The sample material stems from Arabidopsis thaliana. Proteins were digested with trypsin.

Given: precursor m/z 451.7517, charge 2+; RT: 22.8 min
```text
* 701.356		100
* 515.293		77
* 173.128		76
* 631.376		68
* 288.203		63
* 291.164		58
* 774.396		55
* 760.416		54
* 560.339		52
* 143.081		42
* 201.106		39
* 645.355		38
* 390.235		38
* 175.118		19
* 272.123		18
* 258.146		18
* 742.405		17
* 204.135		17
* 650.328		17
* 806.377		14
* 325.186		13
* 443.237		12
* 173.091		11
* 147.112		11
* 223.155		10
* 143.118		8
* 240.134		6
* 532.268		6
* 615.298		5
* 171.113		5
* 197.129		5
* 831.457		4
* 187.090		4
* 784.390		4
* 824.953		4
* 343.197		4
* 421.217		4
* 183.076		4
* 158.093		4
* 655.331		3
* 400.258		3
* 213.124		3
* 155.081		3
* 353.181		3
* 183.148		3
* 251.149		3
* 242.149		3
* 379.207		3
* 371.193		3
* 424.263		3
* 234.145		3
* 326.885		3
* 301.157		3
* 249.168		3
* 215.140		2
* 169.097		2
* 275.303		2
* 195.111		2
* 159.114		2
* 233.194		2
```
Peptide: AAEAGLVSGK 99%
PTMs: none | Monoisotopic mass: 901.4869 Da | Mass error: +2.2 ppm | Cleavages seen: 8 of 9 | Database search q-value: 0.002
Peak identities: 147.112 y(1), 204.135 y(2), 291.164 y(3), 390.235 y(4), 560.339 y(6), 631.376 y(7), 760.416 y(8), 831.457 y(9), 143.081 b(2), 272.123 b(3), 742.405 y(8)-H2O, 443.237 parent-NH3^2+, 242.149 AGL internal, 371.193 EAGL internal